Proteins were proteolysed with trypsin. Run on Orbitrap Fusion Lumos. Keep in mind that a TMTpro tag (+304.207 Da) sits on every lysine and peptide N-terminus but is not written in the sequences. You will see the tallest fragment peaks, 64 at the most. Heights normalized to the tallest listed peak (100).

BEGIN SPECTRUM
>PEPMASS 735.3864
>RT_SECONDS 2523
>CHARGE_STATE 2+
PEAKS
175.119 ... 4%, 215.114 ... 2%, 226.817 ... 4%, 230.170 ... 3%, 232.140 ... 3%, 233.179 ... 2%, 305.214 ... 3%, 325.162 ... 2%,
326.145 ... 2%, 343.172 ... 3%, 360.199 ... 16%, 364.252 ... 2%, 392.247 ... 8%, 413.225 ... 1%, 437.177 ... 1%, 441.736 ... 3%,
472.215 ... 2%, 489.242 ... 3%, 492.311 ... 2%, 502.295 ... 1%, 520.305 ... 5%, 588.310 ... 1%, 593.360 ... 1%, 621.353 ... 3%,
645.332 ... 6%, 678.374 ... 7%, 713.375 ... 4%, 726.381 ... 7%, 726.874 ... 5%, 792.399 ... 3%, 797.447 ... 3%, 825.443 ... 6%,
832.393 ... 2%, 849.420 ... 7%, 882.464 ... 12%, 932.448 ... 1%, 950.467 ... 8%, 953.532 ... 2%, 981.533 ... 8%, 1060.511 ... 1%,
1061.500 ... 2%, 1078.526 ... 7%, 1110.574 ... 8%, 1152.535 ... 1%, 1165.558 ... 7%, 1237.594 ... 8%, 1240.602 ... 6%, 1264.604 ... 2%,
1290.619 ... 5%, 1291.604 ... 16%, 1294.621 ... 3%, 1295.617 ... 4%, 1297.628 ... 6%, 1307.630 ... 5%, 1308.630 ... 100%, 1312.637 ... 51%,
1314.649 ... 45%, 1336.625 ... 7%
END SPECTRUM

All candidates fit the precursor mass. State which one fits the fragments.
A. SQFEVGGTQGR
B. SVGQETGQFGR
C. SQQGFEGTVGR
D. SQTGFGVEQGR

Choose D, SQTGFGVEQGR. Matched fragment ions of the b and y series: 8 for A, 4 for B, 6 for C and 18 for D.

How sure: 0.99
Assignments:
y1: 175.119
y2: 232.140
y3: 360.199
y4: 489.242
y5: 588.310
y6: 645.332
y7: 792.399
y8: 849.420
y9: 950.467
y10: 1078.526
b1: 392.247
b2: 520.305
b3: 621.353
b4: 678.374
b5: 825.443
b6: 882.464
b7: 981.533
b8: 1110.574
y2-NH3: 215.114
y3-NH3: 343.172
y4-NH3: 472.215
y8-NH3: 832.393
y10-H2O: 1060.511
y10-NH3: 1061.500
b2-H2O: 502.295
a1: 364.252
a2: 492.311
a3: 593.360
a5: 797.447
a7: 953.532
p-H2O++: 726.381
p-NH3++: 726.874
intact tag: 305.214